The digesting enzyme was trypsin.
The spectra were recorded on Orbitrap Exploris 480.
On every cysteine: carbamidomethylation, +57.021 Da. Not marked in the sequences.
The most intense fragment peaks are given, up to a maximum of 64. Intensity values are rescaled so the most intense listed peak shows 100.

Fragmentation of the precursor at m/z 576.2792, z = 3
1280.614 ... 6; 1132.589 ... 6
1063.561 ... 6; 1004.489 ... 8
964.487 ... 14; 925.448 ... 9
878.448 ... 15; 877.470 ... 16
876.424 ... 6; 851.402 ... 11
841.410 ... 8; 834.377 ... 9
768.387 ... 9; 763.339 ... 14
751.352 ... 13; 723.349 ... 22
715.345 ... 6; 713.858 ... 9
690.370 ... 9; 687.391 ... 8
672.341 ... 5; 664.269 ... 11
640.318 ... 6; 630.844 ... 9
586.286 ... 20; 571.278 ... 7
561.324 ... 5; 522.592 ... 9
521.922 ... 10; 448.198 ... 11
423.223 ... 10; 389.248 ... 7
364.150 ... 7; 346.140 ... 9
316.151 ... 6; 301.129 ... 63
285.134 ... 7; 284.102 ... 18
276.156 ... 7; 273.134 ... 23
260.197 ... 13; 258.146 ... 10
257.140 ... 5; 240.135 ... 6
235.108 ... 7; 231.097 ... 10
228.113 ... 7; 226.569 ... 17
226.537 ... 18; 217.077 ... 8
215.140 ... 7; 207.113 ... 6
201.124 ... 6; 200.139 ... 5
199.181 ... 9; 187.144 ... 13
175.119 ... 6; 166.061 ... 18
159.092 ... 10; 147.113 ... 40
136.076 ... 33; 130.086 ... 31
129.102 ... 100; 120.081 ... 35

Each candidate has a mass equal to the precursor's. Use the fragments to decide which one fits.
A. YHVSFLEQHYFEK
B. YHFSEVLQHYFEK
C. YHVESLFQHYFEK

B.

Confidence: 99%
Fragment annotation:
- F immonium, 120.081
- y1-H2O+, 129.102
- y1-NH3+, 130.086
- Y immonium, 136.076
- y1+, 147.113
- int. FS-CO, 207.113
- int. FS, 235.108
- y2-H2O+, 258.146
- a2+, 273.134
- y2+, 276.156
- y4-NH3++, 285.134
- b2+, 301.129
- int. SEV, 316.151
- int. FSE-H2O, 346.140
- int. FSE, 364.150
- y3+, 423.223
- b3+, 448.198
- y12+++, 521.922
- b9++, 571.278
- y4+, 586.286
- y10++, 640.318
- b5+, 664.269
- y11++, 713.858
- y5+, 723.349
- b6+, 763.339
- y6-NH3+, 834.377
- y6+, 851.402
- b7+, 876.424
- y7+, 964.487
- b8+, 1004.489
- y8+, 1063.561